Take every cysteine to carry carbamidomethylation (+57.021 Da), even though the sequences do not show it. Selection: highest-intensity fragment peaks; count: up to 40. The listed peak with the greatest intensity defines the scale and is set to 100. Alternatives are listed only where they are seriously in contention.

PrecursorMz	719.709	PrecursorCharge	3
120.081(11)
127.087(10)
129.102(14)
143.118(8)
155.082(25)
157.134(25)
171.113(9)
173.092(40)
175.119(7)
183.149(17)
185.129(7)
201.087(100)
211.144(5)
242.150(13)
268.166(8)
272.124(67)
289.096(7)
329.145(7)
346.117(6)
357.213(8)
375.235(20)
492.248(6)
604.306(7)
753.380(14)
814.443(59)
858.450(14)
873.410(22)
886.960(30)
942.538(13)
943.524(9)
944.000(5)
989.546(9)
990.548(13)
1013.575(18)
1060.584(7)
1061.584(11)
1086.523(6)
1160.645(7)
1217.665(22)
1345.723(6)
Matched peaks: [(175.119, "y1 +R"), (375.235, "y3 +LS"), (604.306, "y5 +ND"), (814.443, "y7 +PI"), (942.538, "y8 +K"), (1013.575, "y9 +A"), (1160.645, "y10 +F"), (1217.665, "y11 +G"), (1345.723, "y12 +Q"), (753.380, "y13++ +C"), (858.450, "y15++ +PI"), (886.960, "y16++ +G"), (201.087, "b2 +AE"), (272.124, "b3 +A"), (173.092, "a2"), (127.087, "internal GP-CO"), (143.118, "internal IG-CO"), (155.082, "internal GP"), (157.134, "internal AI-CO"), (171.113, "internal IG"), (183.149, "internal PI-CO"), (185.129, "internal AI"), (211.144, "internal PI"), (242.150, "internal AIG"), (268.166, "internal IGP"), (289.096, "internal CQ"), (346.117, "internal CQG"), (120.081, "Imm-F")]
Assignment: AEAIGPICQGFAKPINDLSR
Confidence: 99%
Modifications: only the fixed ones
Elemental formula: C94H153N27O29S
Calculated mass: 2156.1048 Da
Explained intensity: 83%
Observed mass: 2156.105 Da

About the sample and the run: Experimental condition: organism: Clostridium kluyveri-dominated enrichment culture; material: cell pellet; medium: mineral medium. For digestion, trypsin was used. The fragmentation method was HCD, and the measurements were made on Q Exactive.